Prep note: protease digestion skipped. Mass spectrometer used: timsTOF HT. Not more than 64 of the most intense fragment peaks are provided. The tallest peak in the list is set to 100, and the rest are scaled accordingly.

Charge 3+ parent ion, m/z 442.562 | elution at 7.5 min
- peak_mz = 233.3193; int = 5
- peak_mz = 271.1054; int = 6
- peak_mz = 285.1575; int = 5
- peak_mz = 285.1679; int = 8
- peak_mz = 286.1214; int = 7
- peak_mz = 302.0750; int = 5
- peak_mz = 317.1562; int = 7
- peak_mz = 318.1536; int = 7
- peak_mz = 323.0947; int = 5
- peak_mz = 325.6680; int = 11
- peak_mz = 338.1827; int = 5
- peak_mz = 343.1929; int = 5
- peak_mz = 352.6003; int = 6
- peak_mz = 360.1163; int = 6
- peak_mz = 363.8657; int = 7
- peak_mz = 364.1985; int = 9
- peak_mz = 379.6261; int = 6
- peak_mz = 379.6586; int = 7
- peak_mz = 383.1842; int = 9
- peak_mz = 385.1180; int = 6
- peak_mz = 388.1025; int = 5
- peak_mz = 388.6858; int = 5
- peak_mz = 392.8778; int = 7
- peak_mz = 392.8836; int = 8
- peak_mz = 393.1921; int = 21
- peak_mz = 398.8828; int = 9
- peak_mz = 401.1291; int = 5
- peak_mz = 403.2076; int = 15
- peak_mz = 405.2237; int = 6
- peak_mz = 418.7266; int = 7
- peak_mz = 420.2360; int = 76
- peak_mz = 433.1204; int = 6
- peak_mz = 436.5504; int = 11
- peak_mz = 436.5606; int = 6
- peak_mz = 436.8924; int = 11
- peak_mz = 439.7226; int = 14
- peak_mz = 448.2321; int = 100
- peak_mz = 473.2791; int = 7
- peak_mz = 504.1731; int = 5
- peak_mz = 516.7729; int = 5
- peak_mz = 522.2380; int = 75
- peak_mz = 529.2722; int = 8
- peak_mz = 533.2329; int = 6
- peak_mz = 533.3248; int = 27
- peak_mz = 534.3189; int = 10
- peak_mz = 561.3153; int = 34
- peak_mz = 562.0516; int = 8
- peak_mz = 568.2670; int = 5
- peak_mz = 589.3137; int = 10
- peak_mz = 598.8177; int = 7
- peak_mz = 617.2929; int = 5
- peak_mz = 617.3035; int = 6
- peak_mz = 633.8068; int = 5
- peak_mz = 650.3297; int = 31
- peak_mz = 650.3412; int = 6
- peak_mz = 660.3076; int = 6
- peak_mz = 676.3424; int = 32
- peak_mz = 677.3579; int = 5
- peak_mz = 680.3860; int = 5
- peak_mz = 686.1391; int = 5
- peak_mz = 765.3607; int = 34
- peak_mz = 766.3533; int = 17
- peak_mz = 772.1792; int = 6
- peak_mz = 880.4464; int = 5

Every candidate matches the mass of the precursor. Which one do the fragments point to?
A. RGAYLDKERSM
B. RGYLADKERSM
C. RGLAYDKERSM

A, peptide RGAYLDKERSM.

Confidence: secure
Fragment matches:
285.17 b3
317.16 y5-NH3²⁺
325.67 y5²⁺
383.18 y6²⁺
393.19 y3
420.24 a4
436.56 prec-H2O³⁺
439.72 y7²⁺
448.23 b4
522.24 y4
529.27 internal-DKER
561.32 b5
650.33 y5
676.34 b6
765.36 y6